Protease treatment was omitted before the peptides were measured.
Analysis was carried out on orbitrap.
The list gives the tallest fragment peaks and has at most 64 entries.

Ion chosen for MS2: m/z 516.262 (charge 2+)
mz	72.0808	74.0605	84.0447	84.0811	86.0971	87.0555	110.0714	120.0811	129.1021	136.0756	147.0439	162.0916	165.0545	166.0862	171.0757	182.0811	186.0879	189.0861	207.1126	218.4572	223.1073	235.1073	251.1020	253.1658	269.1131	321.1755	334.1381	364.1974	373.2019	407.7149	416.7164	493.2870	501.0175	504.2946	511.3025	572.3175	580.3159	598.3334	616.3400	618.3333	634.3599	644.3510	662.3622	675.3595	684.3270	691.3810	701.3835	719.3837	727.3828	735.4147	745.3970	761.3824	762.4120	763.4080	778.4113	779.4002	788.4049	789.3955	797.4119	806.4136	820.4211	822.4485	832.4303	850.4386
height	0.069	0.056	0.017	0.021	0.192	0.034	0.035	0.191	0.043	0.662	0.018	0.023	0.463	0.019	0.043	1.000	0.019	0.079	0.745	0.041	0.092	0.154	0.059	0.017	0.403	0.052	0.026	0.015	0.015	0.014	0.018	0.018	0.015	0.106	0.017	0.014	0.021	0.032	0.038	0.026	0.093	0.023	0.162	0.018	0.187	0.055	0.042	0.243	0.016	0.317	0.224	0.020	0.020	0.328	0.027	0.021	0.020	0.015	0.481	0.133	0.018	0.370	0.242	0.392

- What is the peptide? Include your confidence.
  SFLRGTTSY [0.99]

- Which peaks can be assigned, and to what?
  imm. T = 74.06, imm. L/I = 86.10, imm. F = 120.08, imm. Y = 136.08, int. TS-H2O = 171.08, y1 = 182.08, int. TS = 189.09, a2 = 207.11, b2 = 235.11, y2-H2O = 251.10, y2 = 269.11, b7-H2O++ = 373.20, b8-H2O++ = 416.72, b4 = 504.29, b6-H2O = 644.35, b6 = 662.36, y6 = 684.33, a7 = 735.41, b7-H2O = 745.40, b7 = 763.41, y7-H2O = 779.40, y7 = 797.41, a8 = 822.45, b8-H2O = 832.43, b8 = 850.44

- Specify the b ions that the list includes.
  b2, b4, b6, b7 and b8.

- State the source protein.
  Short transient receptor potential channel 4-associated protein (TRPC4AP, Q8TEL6), residues 541 to 549.

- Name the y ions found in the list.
  y1, y2, y6 and y7.

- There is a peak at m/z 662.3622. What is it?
  The ion at m/z 662.3622 is b6, corresponding to the first 6 residues (SFLRGT), charge 1+.